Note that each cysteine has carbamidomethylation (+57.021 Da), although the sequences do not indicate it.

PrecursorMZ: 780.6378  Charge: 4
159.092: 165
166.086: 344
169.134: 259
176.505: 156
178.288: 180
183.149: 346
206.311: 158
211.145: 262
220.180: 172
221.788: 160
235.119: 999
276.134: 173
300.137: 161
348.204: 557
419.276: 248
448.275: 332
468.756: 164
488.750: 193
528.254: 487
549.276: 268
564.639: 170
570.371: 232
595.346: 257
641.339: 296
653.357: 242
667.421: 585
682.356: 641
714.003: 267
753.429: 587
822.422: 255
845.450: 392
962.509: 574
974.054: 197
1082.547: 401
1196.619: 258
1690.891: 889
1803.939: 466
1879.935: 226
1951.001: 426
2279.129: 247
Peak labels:
y1	166.09
y2-H2O	276.13
internal PMA	300.14
internal LHP	348.20
b9^2	488.75
b5	528.25
b6	641.34
b8-NH3	822.42
b15^2	845.45
b16	1803.94
b17	1951.00
Proposed peptide: NARADLPTHVVRMLDNFPDNLHPMAQF
Match confidence: high
Modifications: none
Monoisotopic mass: 3118.5229 Da
Share of listed intensity explained: 28%
Bonds covered: 7 of 26
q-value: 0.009
Order not shown by the fragments: N1-D5, P7-H9, V10-D15, P18-Q26

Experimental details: The sample was taken from Caenorhabditis elegans. Digestion enzyme: chymotrypsin.